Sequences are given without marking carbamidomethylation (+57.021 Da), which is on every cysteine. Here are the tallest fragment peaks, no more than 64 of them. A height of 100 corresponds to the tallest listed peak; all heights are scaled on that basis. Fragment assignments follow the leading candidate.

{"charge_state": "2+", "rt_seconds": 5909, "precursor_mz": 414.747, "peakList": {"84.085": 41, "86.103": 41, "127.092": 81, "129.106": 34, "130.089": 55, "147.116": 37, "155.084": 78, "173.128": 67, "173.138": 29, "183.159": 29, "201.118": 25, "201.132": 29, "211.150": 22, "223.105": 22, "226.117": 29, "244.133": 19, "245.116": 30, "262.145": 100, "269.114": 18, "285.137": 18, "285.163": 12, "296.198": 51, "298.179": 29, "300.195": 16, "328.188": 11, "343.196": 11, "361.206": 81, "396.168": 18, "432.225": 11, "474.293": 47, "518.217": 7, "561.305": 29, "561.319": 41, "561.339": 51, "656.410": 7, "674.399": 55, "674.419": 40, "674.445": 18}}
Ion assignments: y2 +DK at 262.145, y3 +V at 361.206, y4 +L at 474.293, y5 +S at 561.319, y6 +L at 674.399, b2 +GP at 155.084, y1-NH3 at 130.089, y2-H2O at 244.133, y2-NH3 at 245.116, y3-H2O at 343.196, y6-H2O at 656.410, int LVD at 328.188
Rank 1: GPLSLVDK (0.99)
PTMs: none; Molecular formula: C37H65N9O12; Calculated monoisotopic mass: 827.4753 Da; Intensity explained: 40%; Backbone bonds with an ion: 5 of 7

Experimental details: Sample conditions: organism: Helicobacter pylori. Digestion enzyme: trypsin.